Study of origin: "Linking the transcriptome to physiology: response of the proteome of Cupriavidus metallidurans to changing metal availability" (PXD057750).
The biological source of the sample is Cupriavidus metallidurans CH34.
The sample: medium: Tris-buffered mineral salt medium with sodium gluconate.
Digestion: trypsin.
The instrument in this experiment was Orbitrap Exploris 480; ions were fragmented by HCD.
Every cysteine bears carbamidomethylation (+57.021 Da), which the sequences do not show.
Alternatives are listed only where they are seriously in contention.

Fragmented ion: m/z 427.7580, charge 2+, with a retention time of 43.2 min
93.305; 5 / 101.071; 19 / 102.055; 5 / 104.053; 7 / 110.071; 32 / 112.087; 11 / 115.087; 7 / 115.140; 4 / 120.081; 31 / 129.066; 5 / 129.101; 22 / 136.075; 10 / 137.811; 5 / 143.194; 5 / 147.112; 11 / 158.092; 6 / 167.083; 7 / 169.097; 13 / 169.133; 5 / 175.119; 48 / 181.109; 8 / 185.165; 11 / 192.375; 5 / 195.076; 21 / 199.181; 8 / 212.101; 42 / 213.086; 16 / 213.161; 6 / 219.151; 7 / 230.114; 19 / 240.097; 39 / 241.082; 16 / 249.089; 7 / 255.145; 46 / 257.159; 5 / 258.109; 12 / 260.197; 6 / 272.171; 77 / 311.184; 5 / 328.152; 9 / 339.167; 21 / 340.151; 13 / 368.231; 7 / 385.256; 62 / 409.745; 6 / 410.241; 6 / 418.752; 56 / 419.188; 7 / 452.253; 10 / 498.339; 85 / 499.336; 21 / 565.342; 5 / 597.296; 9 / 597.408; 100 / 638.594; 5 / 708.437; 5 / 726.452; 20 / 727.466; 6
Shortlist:
- QEVIIPR (high, 99%)
Modified residues: none
Formula: C38H67N11O11
Matched intensity: 65%
Cleavages seen: 6 of 6
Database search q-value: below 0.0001
Source protein: Beta sliding clamp (dnaN, Q1LSI8)
Location: 196-202
Protein's organism: Cupriavidus metallidurans
Precursor neutral mass: 853.501 Da
Fragment ions: 175.119 [y1]; 272.171 [y2]; 385.256 [y3]; 498.339 [y4]; 597.408 [y5]; 726.452 [y6]; 258.109 [b2]; 158.092 [y1-NH3]; 255.145 [y2-NH3]; 368.231 [y3-NH3]; 708.437 [y6-H2O]; 240.097 [b2-H2O]; 241.082 [b2-NH3]; 339.167 [b3-H2O]; 340.151 [b3-NH3]; 452.253 [b4-H2O]; 101.071 [a1]; 230.114 [a2]; 418.752 [p-H2O 2+]; 185.165 [int(VI-CO)]; 213.161 [int(VI)]; 102.055 [Imm-E]; 112.087 [Imm-R-NH3]